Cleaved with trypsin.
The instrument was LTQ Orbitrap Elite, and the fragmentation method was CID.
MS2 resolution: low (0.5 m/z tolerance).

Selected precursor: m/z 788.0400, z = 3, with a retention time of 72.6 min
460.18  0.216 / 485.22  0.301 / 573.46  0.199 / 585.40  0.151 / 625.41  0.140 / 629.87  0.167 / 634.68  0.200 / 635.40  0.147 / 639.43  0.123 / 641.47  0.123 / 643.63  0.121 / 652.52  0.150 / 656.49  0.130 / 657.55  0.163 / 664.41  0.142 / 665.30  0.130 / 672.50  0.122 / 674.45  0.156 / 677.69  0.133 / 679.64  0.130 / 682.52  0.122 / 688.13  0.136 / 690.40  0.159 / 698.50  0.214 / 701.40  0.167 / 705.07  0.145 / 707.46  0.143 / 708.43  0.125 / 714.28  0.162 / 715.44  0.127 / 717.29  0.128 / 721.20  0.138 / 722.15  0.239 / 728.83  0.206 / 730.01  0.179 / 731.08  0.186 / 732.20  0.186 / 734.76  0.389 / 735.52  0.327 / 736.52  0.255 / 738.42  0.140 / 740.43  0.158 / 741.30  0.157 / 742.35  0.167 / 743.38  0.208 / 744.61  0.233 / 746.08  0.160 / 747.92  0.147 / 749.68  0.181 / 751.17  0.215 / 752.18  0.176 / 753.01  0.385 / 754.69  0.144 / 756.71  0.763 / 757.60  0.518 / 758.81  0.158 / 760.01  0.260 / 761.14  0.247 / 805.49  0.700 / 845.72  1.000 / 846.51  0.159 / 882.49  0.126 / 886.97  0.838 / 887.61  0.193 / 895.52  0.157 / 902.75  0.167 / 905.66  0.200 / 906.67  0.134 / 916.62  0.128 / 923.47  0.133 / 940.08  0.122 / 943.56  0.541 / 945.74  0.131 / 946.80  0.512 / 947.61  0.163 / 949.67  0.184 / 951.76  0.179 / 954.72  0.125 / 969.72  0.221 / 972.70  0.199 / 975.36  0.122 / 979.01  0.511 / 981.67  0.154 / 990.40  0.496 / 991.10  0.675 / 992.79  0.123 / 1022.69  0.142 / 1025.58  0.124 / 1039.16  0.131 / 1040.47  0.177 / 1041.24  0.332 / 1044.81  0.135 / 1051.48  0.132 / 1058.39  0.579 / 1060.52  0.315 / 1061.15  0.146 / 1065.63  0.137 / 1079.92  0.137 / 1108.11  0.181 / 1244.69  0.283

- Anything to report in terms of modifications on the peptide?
  No.

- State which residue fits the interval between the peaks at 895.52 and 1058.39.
  The gap amounts to 162.87; the matching residue is tyrosine (Y) at residue mass 163.06.

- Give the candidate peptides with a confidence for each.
  #1 QNYALYPHMSVYDNMAFGLK (99%)

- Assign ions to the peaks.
  y15++: 886.97
y13++: 756.71
y14++: 805.49
y9: 1058.39
y16++: 943.56
y17++: 979.01
b12++: 734.76
y18++: 1060.52
y8: 895.52

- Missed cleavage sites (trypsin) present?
  Zero.

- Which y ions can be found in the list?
  y8, y9, y13, y14, y15, y16, y17 and y18.

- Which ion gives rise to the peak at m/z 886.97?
  m/z 886.97 is identified as y15++, representing the last 15 residues (YPHMSVYDNMAFGLK), charge 2+.